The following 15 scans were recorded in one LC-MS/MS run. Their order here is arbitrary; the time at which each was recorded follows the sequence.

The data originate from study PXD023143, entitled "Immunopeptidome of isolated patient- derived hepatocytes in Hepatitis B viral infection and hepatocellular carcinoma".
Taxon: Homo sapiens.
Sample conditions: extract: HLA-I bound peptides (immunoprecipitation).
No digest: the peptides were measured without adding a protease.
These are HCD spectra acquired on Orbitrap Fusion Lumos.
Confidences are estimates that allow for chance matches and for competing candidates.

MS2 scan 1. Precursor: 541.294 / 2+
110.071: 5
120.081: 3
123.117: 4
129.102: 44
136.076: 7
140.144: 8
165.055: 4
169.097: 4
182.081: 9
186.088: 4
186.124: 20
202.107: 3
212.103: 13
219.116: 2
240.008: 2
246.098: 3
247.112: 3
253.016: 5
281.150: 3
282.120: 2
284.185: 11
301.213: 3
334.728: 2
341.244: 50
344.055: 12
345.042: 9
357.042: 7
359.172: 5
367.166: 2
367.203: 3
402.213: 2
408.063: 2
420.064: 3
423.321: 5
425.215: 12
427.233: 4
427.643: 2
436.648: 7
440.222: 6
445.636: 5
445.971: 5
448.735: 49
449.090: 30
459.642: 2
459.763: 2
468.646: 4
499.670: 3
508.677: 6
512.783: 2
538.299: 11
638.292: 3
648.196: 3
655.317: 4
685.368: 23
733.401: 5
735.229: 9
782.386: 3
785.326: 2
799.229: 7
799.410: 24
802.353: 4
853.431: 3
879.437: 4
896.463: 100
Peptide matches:
  GKPNFISRY	99%
Peak labels:
182.081: y1 +Y
425.215: y3 +SR
538.299: y4 +I
685.368: y5 +F
799.410: y6 +N
896.463: y7 +P
448.735: y7^2
512.783: y8^2 +K
186.124: b2 +GK
782.386: y6-NH3
879.437: y7-NH3
440.222: y7-NH3^2
169.097: b2-NH3
212.103: internal-PN
359.172: internal-PNF
120.081: imm. F
136.076: imm. Y
Recorded at 43.4 min

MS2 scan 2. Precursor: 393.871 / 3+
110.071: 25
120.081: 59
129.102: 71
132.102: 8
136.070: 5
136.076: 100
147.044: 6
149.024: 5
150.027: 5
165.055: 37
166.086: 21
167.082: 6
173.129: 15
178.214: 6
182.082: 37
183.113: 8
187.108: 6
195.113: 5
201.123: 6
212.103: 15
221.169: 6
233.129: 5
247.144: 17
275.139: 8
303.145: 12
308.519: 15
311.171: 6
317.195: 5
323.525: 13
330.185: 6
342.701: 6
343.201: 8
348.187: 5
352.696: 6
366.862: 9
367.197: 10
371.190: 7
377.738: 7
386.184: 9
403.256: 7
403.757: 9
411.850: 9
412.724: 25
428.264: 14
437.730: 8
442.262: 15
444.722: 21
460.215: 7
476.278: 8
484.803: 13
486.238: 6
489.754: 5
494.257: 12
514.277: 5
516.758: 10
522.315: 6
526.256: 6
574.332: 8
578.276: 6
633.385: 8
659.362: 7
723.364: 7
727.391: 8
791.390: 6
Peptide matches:
  KYPNVKM(+15.99)HF	99%
Peak labels:
166.086: y1 +F
303.145: y2 +H
578.276: y4 +KM(+15.99)
791.390: y6 +NV
444.722: y7^2 +P
526.256: y8^2 +Y
195.113: b3^2 +KYP
386.184: y3-CH4SO
514.277: y4-CH4SO
727.391: y6-CH4SO
412.724: y7-CH4SO^2
494.257: y8-CH4SO^2
275.139: b2-NH3
486.238: b4-NH3
311.171: internal-PNV
723.364: internal-PNVKM(+15.99)H
110.071: imm. H
120.081: imm. F
136.076: imm. Y
Recorded at 33.6 min

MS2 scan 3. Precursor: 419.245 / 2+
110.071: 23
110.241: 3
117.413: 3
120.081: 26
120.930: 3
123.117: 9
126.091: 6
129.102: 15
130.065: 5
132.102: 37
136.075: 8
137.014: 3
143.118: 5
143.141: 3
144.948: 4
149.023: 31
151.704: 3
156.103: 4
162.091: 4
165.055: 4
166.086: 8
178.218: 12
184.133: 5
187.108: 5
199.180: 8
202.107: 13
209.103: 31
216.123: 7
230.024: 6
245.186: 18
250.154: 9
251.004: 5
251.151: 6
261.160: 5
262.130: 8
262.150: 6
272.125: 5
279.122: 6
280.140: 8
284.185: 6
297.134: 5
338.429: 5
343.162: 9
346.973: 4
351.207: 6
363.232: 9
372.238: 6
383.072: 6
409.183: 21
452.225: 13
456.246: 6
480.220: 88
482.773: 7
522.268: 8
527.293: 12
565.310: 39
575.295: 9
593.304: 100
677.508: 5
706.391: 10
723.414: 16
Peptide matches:
  HAAEALLL	99%
Peak labels:
132.102: y1 +L
245.186: y2 +L
209.103: b2 +HA
280.140: b3 +A
409.183: b4 +E
480.220: b5 +A
593.304: b6 +L
706.391: b7 +L
262.130: b3-H2O
575.295: b6-H2O
452.225: a5
565.310: a6
272.125: internal-AAE
343.162: internal-AAEA
110.071: imm. H
Recorded at 63.6 min

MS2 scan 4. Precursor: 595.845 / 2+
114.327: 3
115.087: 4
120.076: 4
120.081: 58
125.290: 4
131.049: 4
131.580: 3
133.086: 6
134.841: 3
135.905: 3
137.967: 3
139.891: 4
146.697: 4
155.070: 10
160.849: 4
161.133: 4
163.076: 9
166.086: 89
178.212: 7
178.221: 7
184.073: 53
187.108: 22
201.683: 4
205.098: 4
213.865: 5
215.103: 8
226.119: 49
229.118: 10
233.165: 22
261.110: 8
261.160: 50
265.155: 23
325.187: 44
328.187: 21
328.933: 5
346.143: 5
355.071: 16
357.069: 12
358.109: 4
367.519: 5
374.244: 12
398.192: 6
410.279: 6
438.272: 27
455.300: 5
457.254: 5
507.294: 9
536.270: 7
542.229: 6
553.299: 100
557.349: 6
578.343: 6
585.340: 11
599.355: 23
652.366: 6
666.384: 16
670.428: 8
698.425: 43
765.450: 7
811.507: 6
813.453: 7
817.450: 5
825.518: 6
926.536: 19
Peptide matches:
  IFLPQVLDVF	99%
Peak labels:
166.086: y1 +F
265.155: y2 +V
817.450: y7
261.160: b2 +IF
374.244: b3 +L
599.355: b5 +PQ
698.425: b6 +V
811.507: b7 +L
926.536: b8 +D
233.165: a2
670.428: a6
325.187: internal-PQV
328.187: internal-VLD
438.272: internal-LPQV
553.299: internal-PQVLD
652.366: internal-PQVLDV
120.081: imm. F
Recorded at 112.8 min

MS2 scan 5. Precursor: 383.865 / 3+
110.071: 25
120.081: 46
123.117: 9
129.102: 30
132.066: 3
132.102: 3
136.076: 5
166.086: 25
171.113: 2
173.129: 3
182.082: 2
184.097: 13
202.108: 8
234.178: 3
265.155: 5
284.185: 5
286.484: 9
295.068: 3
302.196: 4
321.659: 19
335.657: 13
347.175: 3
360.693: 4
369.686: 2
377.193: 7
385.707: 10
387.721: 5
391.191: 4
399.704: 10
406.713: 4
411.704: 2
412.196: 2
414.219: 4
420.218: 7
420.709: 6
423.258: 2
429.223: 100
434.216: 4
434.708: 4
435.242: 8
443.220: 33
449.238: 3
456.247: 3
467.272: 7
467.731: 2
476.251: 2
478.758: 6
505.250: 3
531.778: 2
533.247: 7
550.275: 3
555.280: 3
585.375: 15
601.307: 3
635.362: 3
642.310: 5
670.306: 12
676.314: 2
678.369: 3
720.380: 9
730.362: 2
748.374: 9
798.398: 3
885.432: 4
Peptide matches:
  SKDRNFHVF	99%
Peak labels:
166.086: y1 +F
265.155: y2 +V
467.731: y7^2
531.778: y8^2 +K
601.307: b5
748.374: b6 +F
885.432: b7 +H
443.220: b7^2
730.362: b6-H2O
434.216: b7-H2O^2
434.708: b7-NH3^2
720.380: a6
533.247: internal-DRNF
555.280: internal-RNFH
110.071: imm. H
120.081: imm. F
Recorded at 42.7 min

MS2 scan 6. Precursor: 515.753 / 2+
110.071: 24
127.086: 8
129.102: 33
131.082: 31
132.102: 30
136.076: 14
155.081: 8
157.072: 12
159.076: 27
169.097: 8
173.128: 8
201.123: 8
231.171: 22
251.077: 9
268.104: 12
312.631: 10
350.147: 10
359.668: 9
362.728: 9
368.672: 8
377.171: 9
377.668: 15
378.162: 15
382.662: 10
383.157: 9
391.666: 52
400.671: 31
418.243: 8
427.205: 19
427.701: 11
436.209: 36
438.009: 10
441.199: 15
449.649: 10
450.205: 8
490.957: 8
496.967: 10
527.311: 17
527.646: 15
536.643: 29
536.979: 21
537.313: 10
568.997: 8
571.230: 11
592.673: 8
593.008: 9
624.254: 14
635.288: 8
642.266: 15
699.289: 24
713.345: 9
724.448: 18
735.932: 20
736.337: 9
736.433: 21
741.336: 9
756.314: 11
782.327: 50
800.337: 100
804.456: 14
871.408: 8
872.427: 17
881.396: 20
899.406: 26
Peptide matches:
  SAM(+15.99)QHQTVL	99%
Peak labels:
132.102: y1 +L
231.171: y2 +V
872.427: y7
159.076: b2 +SA
571.230: b5 +M(+15.99)QH
699.289: b6 +Q
350.147: b6^2
800.337: b7 +T
400.671: b7^2
899.406: b8 +V
450.205: b8^2
635.288: b6-CH4SO
736.337: b7-CH4SO
782.327: b7-H2O
391.666: b7-H2O^2
881.396: b8-H2O
441.199: b8-H2O^2
131.082: a2
871.408: a8
173.128: internal-TV-CO
201.123: internal-TV
110.071: imm. H
Recorded at 34.0 min

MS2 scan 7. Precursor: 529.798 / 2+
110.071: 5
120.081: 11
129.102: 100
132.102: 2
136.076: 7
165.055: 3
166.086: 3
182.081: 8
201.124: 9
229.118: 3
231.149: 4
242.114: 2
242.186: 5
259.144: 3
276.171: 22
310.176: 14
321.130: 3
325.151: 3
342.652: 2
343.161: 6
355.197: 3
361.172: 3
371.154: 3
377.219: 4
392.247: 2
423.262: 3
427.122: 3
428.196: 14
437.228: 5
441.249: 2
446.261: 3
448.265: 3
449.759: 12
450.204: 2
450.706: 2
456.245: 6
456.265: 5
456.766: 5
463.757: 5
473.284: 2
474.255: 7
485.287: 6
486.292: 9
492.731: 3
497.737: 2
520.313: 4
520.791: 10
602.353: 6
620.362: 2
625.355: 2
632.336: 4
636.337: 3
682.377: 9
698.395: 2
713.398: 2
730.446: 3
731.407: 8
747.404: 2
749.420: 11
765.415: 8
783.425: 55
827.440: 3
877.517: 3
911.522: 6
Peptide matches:
  FKTGTTLKY	99%
Peak labels:
182.081: y1 +Y
310.176: y2 +K
423.262: y3 +L
625.355: y5 +TT
682.377: y6 +G
783.425: y7 +T
911.522: y8 +K
456.265: y8^2
276.171: b2 +FK
377.219: b3 +T
636.337: b6 +GTT
749.420: b7 +L
877.517: b8 +K
765.415: y7-H2O
259.144: b2-NH3
731.407: b7-H2O
520.791: precursor-H2O^2
242.186: internal-LK
361.172: internal-TGTT
120.081: imm. F
136.076: imm. Y
456.766: y8^2 iso1
Recorded at 41.0 min

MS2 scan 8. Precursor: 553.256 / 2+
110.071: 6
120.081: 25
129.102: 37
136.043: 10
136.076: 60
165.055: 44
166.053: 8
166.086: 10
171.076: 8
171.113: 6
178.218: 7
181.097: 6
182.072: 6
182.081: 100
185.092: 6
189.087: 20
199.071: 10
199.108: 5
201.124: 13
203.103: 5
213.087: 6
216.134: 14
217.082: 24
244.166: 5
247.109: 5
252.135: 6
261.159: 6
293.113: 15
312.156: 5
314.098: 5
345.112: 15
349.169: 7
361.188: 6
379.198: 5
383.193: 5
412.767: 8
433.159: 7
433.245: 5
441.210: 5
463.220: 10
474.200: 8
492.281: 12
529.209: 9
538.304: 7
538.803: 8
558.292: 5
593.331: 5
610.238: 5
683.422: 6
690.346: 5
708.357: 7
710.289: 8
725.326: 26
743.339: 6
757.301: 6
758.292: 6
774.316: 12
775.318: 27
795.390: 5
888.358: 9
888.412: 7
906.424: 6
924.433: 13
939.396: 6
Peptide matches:
  SKYLTDSEY	99%
Peak labels:
182.081: y1 +Y
216.134: b2 +SK
379.198: b3 +Y
492.281: b4 +L
593.331: b5 +T
708.357: b6 +D
795.390: b7 +S
924.433: b8 +E
293.113: y2-H2O
199.108: b2-NH3
361.188: b3-H2O
690.346: b6-H2O
906.424: b8-H2O
433.159: internal-TDSE
136.076: imm. Y
Recorded at 43.4 min

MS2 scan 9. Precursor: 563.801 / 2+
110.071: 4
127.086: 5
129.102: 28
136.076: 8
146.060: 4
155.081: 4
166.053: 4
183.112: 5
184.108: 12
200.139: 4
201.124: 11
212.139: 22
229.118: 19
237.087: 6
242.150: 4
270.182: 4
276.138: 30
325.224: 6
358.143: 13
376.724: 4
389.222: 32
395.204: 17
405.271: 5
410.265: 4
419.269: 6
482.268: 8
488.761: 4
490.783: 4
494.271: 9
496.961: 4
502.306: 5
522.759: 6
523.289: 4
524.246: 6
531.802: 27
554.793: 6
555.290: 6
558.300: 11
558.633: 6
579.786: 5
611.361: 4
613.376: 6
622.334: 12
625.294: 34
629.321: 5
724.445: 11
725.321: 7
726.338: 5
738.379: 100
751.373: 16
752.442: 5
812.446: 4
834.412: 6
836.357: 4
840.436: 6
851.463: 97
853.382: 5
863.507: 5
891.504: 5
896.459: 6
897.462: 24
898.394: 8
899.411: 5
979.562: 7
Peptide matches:
  M(+15.99)KILTERGY	99%
Peak labels:
395.204: y3 +RGY
524.246: y4 +E
625.294: y5 +T
738.379: y6 +L
851.463: y7 +I
979.562: y8 +K
276.138: b2 +M(+15.99)K
389.222: b3 +I
502.306: b4 +L
212.139: b2-CH4SO
325.224: b3-CH4SO
531.802: precursor-CH4SO^2
554.793: precursor-H2O^2
555.290: precursor-NH3^2
136.076: imm. Y
Recorded at 36.0 min

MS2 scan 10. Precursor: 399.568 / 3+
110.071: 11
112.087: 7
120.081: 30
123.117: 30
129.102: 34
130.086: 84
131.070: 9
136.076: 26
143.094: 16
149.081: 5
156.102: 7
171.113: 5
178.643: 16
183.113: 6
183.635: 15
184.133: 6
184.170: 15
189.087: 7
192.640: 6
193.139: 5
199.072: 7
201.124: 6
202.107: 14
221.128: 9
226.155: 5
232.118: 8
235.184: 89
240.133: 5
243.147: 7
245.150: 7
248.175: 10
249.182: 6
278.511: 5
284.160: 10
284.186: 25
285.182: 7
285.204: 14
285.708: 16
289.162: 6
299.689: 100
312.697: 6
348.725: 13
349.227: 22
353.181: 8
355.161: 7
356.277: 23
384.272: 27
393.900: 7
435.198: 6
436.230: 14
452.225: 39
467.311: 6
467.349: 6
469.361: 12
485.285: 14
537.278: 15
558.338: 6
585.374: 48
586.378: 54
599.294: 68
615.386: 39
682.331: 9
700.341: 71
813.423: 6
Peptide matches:
  RKVITFNRY	99%
Peak labels:
452.225: y3 +NRY
599.294: y4 +F
700.341: y5 +T
813.423: y6 +I
285.204: b2 +RK
384.272: b3 +V
192.640: b3^2
249.182: b4^2 +I
435.198: y3-NH3
682.331: y5-H2O
183.635: b3-H2O^2
356.277: a3
112.087: imm. R-NH3
120.081: imm. F
136.076: imm. Y
Recorded at 37.5 min

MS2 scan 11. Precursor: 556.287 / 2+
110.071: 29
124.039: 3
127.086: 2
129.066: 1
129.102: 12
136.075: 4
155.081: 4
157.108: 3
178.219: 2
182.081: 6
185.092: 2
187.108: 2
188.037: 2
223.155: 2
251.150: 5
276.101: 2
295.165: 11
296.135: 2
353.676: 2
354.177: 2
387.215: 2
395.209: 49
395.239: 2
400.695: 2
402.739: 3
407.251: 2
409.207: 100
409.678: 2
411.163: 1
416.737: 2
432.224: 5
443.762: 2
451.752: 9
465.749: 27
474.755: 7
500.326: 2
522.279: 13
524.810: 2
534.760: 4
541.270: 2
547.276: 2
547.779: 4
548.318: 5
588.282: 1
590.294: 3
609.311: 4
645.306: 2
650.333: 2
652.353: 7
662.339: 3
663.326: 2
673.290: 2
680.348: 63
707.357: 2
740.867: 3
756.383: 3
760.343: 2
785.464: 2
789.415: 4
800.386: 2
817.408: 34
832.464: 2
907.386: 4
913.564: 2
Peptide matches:
  RHIDSAHLY	99%
Peak labels:
182.081: y1 +Y
295.165: y2 +L
432.224: y3 +H
590.294: y5 +SA
407.251: b3 +RHI
522.279: b4 +D
609.311: b5 +S
680.348: b6 +A
817.408: b7 +H
409.207: b7^2
465.749: b8^2 +L
662.339: b6-H2O
663.326: b6-NH3
800.386: b7-NH3
400.695: b7-NH3^2
652.353: a6
789.415: a7
547.276: precursor-H2O^2
223.155: internal-HI-CO
251.150: internal-HI
296.135: internal-SAH
411.163: internal-DSAH
110.071: imm. H
136.075: imm. Y
Recorded at 32.2 min

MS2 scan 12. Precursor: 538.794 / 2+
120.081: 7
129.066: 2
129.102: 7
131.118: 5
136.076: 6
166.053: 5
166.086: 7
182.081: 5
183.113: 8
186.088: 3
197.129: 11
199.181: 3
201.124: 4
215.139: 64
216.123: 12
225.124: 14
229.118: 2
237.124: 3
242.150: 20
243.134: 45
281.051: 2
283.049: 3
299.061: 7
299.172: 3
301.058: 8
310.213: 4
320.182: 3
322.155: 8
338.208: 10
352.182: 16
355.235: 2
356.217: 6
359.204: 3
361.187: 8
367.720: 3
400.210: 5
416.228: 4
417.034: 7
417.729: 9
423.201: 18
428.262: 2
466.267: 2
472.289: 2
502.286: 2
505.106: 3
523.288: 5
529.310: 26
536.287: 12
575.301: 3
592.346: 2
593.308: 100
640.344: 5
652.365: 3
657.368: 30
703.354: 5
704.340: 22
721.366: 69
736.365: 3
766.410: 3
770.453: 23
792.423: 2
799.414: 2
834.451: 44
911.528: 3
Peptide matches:
  EIIQGLTRM(+15.99)	99%
Peak labels:
166.053: y1 +M(+15.99)
322.155: y2 +R
423.201: y3 +T
536.287: y4 +L
593.308: y5 +G
721.366: y6 +Q
361.187: y6^2
834.451: y7 +I
417.729: y7^2
243.134: b2 +EI
356.217: b3 +I
911.528: b8
359.204: y3-CH4SO
472.289: y4-CH4SO
529.310: y5-CH4SO
575.301: y5-H2O
657.368: y6-CH4SO
703.354: y6-H2O
704.340: y6-NH3
352.182: y6-H2O^2
770.453: y7-CH4SO
225.124: b2-H2O
338.208: b3-H2O
466.267: b4-H2O
523.288: b5-H2O
215.139: a2
186.088: internal-QG
242.150: internal-IQ
299.172: internal-IQG
355.235: internal-IIQ
428.262: internal-GLTR
Recorded at 50.5 min

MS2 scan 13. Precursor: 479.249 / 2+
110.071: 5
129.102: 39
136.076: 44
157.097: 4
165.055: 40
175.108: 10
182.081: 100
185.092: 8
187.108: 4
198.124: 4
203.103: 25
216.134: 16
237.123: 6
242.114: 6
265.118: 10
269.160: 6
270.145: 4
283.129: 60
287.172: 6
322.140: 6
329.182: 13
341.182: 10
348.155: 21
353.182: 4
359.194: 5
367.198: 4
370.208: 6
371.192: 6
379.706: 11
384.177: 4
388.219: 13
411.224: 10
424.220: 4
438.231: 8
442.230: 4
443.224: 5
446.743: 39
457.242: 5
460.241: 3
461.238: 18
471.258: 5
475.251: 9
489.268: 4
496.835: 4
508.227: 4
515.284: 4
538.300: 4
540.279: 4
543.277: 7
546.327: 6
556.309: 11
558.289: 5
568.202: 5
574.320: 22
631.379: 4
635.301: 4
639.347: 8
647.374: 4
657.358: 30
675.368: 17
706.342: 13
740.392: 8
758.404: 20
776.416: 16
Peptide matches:
  SKATSVTTY	99%
Peak labels:
182.081: y1 +Y
283.129: y2 +T
384.177: y3 +T
216.134: b2 +SK
287.172: b3 +A
388.219: b4 +T
475.251: b5 +S
574.320: b6 +V
675.368: b7 +T
776.416: b8 +T
265.118: y2-H2O
198.124: b2-H2O
269.160: b3-H2O
270.145: b3-NH3
370.208: b4-H2O
371.192: b4-NH3
457.242: b5-H2O
556.309: b6-H2O
657.358: b7-H2O
329.182: b7-H2O^2
758.404: b8-H2O
379.706: b8-H2O^2
546.327: a6
647.374: a7
175.108: internal-TT-CO
185.092: internal-TT-H2O
187.108: internal-SV
203.103: internal-TT
359.194: internal-ATSV
136.076: imm. Y
Recorded at 31.4 min

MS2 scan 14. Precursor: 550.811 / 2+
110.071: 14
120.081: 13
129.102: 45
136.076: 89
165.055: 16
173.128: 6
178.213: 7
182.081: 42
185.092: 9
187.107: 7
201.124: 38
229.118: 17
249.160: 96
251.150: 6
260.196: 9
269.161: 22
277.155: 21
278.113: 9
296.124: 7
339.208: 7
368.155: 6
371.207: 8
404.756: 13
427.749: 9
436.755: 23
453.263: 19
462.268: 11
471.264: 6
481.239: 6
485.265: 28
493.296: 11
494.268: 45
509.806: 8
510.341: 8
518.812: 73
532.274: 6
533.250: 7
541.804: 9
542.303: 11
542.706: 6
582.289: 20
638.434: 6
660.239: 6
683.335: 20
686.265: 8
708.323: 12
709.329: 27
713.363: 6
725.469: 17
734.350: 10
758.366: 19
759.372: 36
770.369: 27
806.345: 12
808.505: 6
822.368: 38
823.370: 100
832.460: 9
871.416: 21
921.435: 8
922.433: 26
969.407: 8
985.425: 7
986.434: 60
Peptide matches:
  DLM(+15.99)SKKIHL	99%
Peak labels:
269.161: y2 +HL
510.341: y4 +KI
638.434: y5 +K
725.469: y6 +S
436.755: y7^2 +M(+15.99)
493.296: y8^2 +L
229.118: b2 +DL
832.460: b7
485.265: b8^2 +H
251.150: y2-H2O
808.505: y7-CH4SO
404.756: y7-CH4SO^2
427.749: y7-H2O^2
201.124: a2
518.812: precursor-CH4SO^2
541.804: precursor-H2O^2
542.303: precursor-NH3^2
110.071: imm. H
Recorded at 38.7 min

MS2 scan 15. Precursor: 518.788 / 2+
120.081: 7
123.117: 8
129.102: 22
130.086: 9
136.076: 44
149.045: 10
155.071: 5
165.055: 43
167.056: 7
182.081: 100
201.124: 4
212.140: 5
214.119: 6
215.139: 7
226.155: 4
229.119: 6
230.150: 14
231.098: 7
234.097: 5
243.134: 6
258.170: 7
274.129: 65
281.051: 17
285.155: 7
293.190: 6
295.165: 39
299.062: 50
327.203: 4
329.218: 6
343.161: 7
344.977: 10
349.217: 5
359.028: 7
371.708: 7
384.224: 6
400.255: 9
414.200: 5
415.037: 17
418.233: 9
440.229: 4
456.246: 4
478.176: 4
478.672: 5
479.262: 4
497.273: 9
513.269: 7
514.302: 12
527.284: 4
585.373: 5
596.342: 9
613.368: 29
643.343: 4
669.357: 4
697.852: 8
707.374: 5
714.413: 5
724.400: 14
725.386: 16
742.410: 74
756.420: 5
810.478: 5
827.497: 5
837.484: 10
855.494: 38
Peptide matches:
  TKVANVELY	98%
Peak labels:
182.081: y1 +Y
295.165: y2 +L
230.150: b2 +TK
329.218: b3 +V
400.255: b4 +A
514.302: b5 +N
613.368: b6 +V
742.410: b7 +E
371.708: b7^2
855.494: b8 +L
212.140: b2-H2O
497.273: b5-NH3
596.342: b6-NH3
724.400: b7-H2O
725.386: b7-NH3
837.484: b8-H2O
585.373: a6
714.413: a7
827.497: a8
201.124: internal-VE-CO
214.119: internal-NV
215.139: internal-EL-CO
229.119: internal-VE
243.134: internal-EL
285.155: internal-VAN
343.161: internal-NVE
384.224: internal-VANV
414.200: internal-ANVE
456.246: internal-NVEL
136.076: imm. Y
Recorded at 54.0 min